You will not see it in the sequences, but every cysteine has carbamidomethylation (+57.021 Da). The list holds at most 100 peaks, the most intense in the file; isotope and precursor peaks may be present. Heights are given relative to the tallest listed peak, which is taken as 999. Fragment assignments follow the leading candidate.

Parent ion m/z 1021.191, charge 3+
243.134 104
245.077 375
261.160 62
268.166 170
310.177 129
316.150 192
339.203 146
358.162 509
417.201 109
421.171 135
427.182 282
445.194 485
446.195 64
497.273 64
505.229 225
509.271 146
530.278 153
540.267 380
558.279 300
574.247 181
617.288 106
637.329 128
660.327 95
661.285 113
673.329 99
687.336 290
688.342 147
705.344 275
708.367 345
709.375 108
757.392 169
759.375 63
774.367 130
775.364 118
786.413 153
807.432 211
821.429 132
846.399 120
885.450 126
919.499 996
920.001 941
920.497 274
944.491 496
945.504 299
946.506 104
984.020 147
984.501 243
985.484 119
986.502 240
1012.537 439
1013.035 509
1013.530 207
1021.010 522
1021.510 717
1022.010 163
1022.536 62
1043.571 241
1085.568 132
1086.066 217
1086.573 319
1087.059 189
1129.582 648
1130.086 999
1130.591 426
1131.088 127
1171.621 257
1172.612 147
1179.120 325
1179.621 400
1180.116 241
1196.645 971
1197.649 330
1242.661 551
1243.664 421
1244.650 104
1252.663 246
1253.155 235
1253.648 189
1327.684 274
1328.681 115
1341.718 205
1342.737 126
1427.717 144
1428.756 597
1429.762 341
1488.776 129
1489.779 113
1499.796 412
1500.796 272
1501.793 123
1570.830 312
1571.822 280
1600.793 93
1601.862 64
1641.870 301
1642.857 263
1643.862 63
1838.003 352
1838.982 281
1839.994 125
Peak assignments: 1130.086 -> y22^2+i, 919.499 -> y18^2, 920.001 -> y18^2+i, 1129.582 -> y22^2, 1428.756 -> y13, 1242.661 -> y11, 358.162 -> internal-IDE, 1013.035 -> y20^2+i, 944.491 -> y8, 445.194 -> b4, 1012.537 -> y20^2, 1130.591 -> y22^2+2i, 1243.664 -> y11+i, 1499.796 -> y14, 1179.621 -> y23^2+i, 540.267 -> b5-H2O, 245.077 -> internal-DE, 1838.003 -> y18, 708.367 -> y6, 1429.762 -> y13+i, 1179.120 -> y23^2, 1086.573 -> y21^2+i, 1570.830 -> y15, 1641.870 -> y16, 558.279 -> b5, 687.336 -> b6-H2O, 427.182 -> b4-H2O, 1571.822 -> y15+i, 705.344 -> b6, 920.497 -> y18^2+2i, 1500.796 -> y14+i, 1171.621 -> y10, 1252.663 -> y24^2, 1180.116 -> y23^2+2i, 1043.571 -> y9, 1253.155 -> y24^2+i, 505.229 -> internal-DELF, 1086.066 -> y21^2, 807.432 -> y7, 1013.530 -> y20^2+2i, 1341.718 -> y12, 316.150 -> b3, 1253.648 -> y24^2+2i, 268.166 -> internal-PVA, 786.413 -> b7-H2O, 688.342 -> b6-H2O+i, 984.020 -> y19^2, 339.203 -> internal-PVAA, 509.271 -> y4, 421.171 -> internal-SFGE, 821.429 -> y16^2, 310.177 -> y2, 637.329 -> y5, 1131.088 -> y22^2+3i, 1501.793 -> y14+2i, 417.201 -> a4, 709.375 -> y6+i, 243.134 -> internal-EL, 497.273 -> internal-PVAAAS, 446.195 -> b4+i, 261.160 -> internal-LF
Best hit: SIDELFVSFGEPVAAASVAQVHVAQAQYK
Probability: 99%
Could also be: n/a
Mods: none
Chemical formula: C139H213N35O43
Intensity explained: 71%
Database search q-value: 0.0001
Protein match: 2-polyprenylphenol 6-hydroxylase (ubiB, A0A3G8M8Z3)
Residues the ladder does not order: S1-D3, P12-V13, A26-Q27, Y28-K29

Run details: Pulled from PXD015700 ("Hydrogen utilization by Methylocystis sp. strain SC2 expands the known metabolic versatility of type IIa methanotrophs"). Biological source: Methylocystis hydrogenophila. Experimental condition: strain: SC2; material: cells. The protein sample was treated with trypsin for digestion. Instrument = Q Exactive.